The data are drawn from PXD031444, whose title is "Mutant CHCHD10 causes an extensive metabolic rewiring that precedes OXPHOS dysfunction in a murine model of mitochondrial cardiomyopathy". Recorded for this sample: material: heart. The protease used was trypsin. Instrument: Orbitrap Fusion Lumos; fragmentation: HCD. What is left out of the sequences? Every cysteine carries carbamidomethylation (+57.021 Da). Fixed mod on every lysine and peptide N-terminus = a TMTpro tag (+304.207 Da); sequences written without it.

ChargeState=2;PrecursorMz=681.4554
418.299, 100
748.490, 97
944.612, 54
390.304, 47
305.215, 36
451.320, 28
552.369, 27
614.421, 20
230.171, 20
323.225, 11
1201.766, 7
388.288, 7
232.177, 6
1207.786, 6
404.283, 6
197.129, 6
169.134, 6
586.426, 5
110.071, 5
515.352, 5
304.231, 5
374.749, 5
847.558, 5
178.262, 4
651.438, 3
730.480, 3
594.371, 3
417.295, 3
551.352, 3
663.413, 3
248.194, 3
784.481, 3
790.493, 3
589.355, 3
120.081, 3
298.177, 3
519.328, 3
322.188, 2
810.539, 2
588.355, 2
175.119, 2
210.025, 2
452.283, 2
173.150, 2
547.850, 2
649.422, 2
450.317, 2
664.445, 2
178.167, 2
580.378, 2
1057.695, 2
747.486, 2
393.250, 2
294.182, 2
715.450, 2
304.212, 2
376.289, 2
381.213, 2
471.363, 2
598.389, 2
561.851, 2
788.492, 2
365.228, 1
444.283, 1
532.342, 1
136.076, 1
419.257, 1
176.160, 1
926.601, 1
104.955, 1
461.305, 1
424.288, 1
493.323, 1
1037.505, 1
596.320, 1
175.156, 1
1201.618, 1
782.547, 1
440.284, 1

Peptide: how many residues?
Length: 7 residues.

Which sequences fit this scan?
IPVPVTK
Probability: 99%

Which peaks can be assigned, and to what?
169.134 = int. PV-CO, 197.129 = int. PV, 294.182 = int. PVP, 298.177 = int. PVT, 305.215 = tag ion, 374.749 = y4++, 390.304 = a1, 393.250 = int. PVPV, 418.299 = b1, 451.320 = y1, 515.352 = b2, 552.369 = y2, 586.426 = a3, 614.421 = b3, 651.438 = y3, 730.480 = y4-H2O, 748.490 = y4, 782.547 = a5, 810.539 = b5, 847.558 = y5, 926.601 = y6-H2O, 944.612 = y6

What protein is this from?
Titin (Ttn, A2ASS6), residues 10244 to 10250.